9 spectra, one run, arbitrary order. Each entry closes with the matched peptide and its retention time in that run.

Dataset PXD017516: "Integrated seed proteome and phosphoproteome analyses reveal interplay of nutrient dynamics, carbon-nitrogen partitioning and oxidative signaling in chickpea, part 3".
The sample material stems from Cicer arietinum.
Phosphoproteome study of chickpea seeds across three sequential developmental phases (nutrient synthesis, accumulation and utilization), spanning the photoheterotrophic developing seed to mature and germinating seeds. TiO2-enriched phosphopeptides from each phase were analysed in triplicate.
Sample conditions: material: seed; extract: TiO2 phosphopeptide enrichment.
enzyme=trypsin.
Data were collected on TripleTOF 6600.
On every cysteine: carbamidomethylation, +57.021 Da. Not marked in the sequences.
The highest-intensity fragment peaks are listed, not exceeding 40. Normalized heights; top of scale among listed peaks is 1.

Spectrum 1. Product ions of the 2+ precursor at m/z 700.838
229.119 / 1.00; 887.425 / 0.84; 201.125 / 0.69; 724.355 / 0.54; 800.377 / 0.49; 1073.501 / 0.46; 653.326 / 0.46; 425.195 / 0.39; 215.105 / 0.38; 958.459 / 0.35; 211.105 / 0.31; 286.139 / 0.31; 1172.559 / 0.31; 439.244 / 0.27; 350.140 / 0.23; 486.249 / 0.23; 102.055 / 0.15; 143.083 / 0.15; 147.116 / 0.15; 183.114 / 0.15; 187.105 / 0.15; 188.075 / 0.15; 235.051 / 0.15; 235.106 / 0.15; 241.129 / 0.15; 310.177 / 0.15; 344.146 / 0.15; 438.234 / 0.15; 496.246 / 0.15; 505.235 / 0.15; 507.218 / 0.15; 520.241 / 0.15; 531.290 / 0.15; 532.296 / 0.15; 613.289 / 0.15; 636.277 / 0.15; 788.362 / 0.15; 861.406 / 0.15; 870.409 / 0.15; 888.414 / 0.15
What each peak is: y3 = 438.234 | y5 = 653.326 | y6 = 724.355 | y7 = 887.425 | y8 = 958.459 | y9 = 1073.501 | y10 = 1172.559 | b2 = 229.119 | y7-17 = 870.409 | b2-18 = 211.105 | b3-18 = 310.177 | b5-18 = 496.246 | a1 = 102.055 | a2 = 201.125 | int VD = 215.105 | int AY = 235.106 | int VDA = 286.139 | int SQYQ = 507.218
Top candidate: EVVDAYASQYQK
Reliability: 0.99
Eluted at 22.0 min

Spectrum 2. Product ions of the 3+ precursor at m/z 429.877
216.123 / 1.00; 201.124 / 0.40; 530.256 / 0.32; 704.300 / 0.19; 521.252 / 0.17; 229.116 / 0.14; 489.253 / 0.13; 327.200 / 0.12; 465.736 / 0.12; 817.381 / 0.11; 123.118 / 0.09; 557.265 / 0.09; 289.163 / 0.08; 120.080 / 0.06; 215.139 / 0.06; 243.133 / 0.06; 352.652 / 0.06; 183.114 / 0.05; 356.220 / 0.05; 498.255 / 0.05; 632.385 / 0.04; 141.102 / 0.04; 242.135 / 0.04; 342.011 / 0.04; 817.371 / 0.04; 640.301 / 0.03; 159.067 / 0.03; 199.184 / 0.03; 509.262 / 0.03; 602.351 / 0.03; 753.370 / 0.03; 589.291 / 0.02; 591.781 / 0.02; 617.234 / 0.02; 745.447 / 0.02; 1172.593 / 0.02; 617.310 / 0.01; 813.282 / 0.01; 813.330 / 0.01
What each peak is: y2 = 289.163 | y4 = 557.265 | y5 = 704.300 | y5(2+) = 352.652 | y6 = 817.381 | y7(2+) = 465.736 | y8(2+) = 530.256 | y9 = 1172.593 | b2 = 229.116 | y5-64 = 640.301 | y8-64(2+) = 498.255 | y8-18(2+) = 521.252 | a2 = 201.124 | int LE-28 = 215.139 | int LE = 243.133 | int LEL = 356.220
Top candidate: DLELLM(+15.99)MHNR
Reliability: 0.95
Eluted at 27.5 min

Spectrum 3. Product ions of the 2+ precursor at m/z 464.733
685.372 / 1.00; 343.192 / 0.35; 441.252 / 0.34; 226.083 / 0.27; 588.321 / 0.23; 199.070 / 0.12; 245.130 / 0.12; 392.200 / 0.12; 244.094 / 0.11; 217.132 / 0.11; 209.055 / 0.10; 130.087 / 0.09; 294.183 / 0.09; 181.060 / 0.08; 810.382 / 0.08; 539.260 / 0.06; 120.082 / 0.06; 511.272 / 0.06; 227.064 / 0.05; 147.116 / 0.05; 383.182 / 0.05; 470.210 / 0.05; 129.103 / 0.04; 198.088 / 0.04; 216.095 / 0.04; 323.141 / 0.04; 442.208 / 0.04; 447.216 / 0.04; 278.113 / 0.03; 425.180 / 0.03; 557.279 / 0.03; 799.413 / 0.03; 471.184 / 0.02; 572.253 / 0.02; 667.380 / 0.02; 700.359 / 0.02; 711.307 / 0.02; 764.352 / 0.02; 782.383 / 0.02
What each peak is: y1 = 147.116 | y2 = 294.183 | y3 = 441.252 | y4 = 588.321 | y5 = 685.372 | y5(2+) = 343.192 | y6 = 799.413 | b2 = 244.094 | y1-18 = 129.103 | y1-17 = 130.087 | y6-17 = 782.383 | b2-18 = 226.083 | b2-17 = 227.064 | b3-18 = 323.141 | b4-18 = 470.210 | b4-17 = 471.184 | b6-18 = 764.352 | int PF = 245.130 | int PFF = 392.200 | immonium F = 120.082
Top candidate: ENPFFFK
Reliability: 0.99
Eluted at 31.1 min

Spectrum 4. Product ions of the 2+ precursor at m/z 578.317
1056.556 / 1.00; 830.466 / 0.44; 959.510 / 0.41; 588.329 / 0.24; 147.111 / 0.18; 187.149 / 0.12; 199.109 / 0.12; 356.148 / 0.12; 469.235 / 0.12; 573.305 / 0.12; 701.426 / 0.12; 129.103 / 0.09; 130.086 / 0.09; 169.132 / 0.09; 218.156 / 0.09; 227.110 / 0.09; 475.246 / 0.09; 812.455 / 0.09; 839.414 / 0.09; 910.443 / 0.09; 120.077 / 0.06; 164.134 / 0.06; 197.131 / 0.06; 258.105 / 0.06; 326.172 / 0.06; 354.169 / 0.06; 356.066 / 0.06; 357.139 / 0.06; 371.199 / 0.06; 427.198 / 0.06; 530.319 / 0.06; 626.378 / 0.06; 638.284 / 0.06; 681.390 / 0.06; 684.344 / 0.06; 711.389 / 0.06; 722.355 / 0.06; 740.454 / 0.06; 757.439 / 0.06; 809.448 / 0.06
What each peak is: y1 = 147.111 | y4 = 475.246 | y5 = 588.329 | y6 = 701.426 | y7 = 830.466 | y8 = 959.510 | y9 = 1056.556 | b2 = 197.131 | b3 = 326.172 | b6 = 681.390 | b7 = 809.448 | y1-18 = 129.103 | y1-17 = 130.086 | y7-18 = 812.455 | a2 = 169.132 | int PEE = 356.148 | int PEEL = 469.235
Top candidate: VPEELLQEAK
Reliability: 0.99
Eluted at 25.0 min

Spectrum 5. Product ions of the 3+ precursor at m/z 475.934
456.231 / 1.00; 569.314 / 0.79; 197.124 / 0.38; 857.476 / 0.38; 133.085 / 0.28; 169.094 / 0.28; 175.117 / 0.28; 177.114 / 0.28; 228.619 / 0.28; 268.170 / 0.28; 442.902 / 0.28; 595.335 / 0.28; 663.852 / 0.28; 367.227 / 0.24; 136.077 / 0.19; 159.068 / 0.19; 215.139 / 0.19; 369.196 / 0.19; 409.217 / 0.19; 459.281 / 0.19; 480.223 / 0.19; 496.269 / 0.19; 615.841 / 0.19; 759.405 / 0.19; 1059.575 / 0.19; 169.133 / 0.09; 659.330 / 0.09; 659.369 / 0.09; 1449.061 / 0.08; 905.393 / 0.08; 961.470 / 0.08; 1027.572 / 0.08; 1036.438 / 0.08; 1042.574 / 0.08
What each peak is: y1 = 175.117 | y3 = 369.196 | y4 = 456.231 | y4(2+) = 228.619 | y5 = 569.314 | y9 = 1059.575 | y12(2+) = 663.852 | b3 = 268.170 | b4 = 367.227 | b6 = 595.335 | b8 = 857.476 | a2 = 169.133 | immonium Y = 136.077
Top candidate: VPAVVEYVLSGHR
Reliability: 0.99
Eluted at 33.3 min

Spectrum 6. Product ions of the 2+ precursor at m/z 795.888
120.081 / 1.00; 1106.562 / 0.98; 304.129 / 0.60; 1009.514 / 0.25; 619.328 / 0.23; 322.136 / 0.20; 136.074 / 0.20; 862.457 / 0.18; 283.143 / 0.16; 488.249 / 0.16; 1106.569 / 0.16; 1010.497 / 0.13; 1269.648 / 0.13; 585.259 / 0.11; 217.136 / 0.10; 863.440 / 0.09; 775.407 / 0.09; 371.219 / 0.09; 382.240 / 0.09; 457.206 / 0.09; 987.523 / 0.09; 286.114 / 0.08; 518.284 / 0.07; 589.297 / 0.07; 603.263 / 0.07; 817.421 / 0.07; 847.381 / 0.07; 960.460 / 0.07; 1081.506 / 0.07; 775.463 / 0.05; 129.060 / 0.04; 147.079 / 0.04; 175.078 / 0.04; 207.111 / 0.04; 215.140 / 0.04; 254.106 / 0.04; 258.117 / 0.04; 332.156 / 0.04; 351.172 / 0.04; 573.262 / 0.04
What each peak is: y4 = 518.284 | y5 = 619.328 | y7 = 775.407 | y8 = 862.457 | y9 = 1009.514 | y10 = 1106.569 | y11 = 1269.648 | b3 = 322.136 | b3-18 = 304.129 | a2 = 147.079 | int PFSGV = 488.249 | int PFSGVT = 589.297 | immonium F = 120.081 | immonium Y = 136.074
Top candidate: SSFYPFSGVTEELK
Reliability: 0.99
Eluted at 34.0 min

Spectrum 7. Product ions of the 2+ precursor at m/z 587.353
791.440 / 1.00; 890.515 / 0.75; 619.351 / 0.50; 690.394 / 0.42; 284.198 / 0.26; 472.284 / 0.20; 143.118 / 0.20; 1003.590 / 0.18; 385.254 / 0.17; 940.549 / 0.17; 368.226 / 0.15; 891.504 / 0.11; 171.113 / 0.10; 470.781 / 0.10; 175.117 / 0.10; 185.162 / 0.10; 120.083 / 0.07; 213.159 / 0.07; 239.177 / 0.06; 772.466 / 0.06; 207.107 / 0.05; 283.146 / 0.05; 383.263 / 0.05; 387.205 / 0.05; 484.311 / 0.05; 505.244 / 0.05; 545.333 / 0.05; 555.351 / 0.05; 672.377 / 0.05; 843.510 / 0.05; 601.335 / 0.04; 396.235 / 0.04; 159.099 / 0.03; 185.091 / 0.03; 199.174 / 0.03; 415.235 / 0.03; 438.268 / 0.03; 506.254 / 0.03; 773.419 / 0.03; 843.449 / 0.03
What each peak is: y1 = 175.117 | y3 = 385.254 | y4 = 472.284 | y5 = 619.351 | y6 = 690.394 | y7 = 791.440 | y8 = 890.515 | y9 = 1003.590 | b2 = 171.113 | b3 = 284.198 | b4 = 383.263 | b5 = 484.311 | b6 = 555.351 | y3-17 = 368.226 | y5-18 = 601.335 | y6-18 = 672.377 | y7-18 = 773.419 | a2 = 143.118 | int SP = 185.091 | int IV = 213.159 | immonium F = 120.083
Top candidate: GIIVTAFSPLR
Reliability: 0.99
Eluted at 33.3 min

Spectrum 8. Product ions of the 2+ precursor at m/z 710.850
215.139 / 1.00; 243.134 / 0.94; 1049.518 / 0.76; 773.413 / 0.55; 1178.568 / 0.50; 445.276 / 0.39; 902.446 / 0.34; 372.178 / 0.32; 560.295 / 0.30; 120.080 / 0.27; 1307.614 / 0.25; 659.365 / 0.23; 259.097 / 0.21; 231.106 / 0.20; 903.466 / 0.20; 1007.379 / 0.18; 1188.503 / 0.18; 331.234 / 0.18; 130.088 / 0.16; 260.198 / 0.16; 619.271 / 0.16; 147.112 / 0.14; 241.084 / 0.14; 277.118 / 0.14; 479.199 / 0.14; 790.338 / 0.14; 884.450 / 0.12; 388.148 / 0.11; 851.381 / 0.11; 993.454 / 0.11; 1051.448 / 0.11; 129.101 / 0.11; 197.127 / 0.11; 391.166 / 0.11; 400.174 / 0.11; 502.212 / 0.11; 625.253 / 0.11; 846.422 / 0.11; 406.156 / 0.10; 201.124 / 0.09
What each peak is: y1 = 147.112 | y2 = 260.198 | y3 = 331.234 | y4 = 445.276 | y5 = 560.295 | y6 = 659.365 | y7 = 773.413 | y8 = 902.446 | y9 = 1049.518 | y10 = 1178.568 | y11 = 1307.614 | b2 = 243.134 | b3 = 372.178 | y1-18 = 129.101 | y1-17 = 130.088 | y8-18 = 884.450 | a2 = 215.139 | int EF = 277.118 | immonium F = 120.080
Top candidate: LEEFENVDNAIK
Reliability: 0.99
Eluted at 26.9 min

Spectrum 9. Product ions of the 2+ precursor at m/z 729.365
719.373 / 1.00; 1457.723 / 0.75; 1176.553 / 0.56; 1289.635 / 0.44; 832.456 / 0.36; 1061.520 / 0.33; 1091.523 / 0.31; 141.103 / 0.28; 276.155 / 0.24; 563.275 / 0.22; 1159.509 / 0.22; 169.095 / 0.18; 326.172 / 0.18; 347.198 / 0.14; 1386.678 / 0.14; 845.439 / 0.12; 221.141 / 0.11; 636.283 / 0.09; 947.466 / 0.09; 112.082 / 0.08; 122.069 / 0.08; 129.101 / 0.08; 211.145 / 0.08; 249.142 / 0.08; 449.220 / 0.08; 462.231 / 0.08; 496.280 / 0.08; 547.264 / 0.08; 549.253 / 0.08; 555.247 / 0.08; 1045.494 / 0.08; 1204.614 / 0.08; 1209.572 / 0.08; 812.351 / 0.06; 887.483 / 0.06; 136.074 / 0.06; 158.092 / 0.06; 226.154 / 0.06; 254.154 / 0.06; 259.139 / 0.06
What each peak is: y3 = 347.198 | y5 = 563.275 | y7 = 719.373 | y8 = 832.456 | y9 = 947.466 | y10 = 1061.520 | y11 = 1176.553 | y12 = 1289.635 | y13 = 1386.678 | b2 = 169.095 | y1-17 = 158.092 | y2-17 = 259.139 | y11-17 = 1159.509 | a2 = 141.103 | p = 1457.723 | int PL = 211.145 | int PLD = 326.172
Top candidate: APLDNDIGVSEATR
Reliability: 0.99
Eluted at 24.2 min